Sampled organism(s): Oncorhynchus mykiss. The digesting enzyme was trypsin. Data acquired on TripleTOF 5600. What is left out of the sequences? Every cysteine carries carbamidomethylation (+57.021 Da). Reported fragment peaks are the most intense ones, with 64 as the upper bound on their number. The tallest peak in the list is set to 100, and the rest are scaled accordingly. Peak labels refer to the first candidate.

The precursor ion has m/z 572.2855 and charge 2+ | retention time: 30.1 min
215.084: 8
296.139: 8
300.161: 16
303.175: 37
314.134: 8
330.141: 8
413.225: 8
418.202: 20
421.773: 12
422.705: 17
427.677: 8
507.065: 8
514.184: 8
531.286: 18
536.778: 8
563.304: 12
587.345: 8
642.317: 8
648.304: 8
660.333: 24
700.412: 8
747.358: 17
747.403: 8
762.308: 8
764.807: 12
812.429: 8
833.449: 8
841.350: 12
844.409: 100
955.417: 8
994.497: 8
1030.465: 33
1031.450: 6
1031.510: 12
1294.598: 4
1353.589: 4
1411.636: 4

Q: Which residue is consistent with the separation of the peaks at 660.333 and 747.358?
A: Subtraction gives 87.025, which matches the residue mass of serine (S) (87.032).

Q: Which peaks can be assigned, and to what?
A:
303.175: y2 +QR
418.202: y3 +D
531.286: y4 +I
660.333: y5 +E
747.358: y6 +S
844.409: y7 +P
422.705: y7++
1030.465: y9 +GE
642.317: y5-H2O
314.134: internal-EPS

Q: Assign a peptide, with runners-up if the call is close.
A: IGEPSEIDQR
Reliability: 99%